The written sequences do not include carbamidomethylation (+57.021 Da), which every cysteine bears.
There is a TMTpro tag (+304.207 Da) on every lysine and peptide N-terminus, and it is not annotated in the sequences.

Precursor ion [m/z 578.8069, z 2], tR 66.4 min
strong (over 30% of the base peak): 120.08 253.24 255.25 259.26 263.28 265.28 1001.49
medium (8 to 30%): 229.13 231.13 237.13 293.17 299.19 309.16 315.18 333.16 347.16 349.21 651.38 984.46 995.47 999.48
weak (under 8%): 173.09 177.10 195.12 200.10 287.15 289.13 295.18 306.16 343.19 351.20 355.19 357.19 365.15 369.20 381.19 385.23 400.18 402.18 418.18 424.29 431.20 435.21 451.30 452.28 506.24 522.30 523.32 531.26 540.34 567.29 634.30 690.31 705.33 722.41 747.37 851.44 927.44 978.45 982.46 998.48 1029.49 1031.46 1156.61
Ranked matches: {"FAQAEMR": "near certain, 98%"}
Modified residues: only the fixed ones
Calculated monoisotopic mass: 1155.6031 Da
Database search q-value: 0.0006
Taxon: Cricetulus griseus
Neutral mass: 1155.599 Da
Residues whose order the peaks leave open: M6-R7
Fragment assignments: y2 = 306.16, y4 = 506.24, y5 = 634.30, y6 = 705.33, b1 = 452.28, b2 = 523.32, b3 = 651.38, b4 = 722.41, y3-NH3 = 418.18, a1 = 424.29, parent = 1156.61, immonium F = 120.08

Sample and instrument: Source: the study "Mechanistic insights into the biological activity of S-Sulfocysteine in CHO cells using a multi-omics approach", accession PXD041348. The sample was sourced from Cricetulus griseus. Sample details: run type: fraction series; strain: CHO-K1 GS; material: cells; extract: tryptic peptides, high pH reversed-phase fraction; fraction: fraction 3. The protease used was trypsin. Acquired on timsTOF Pro.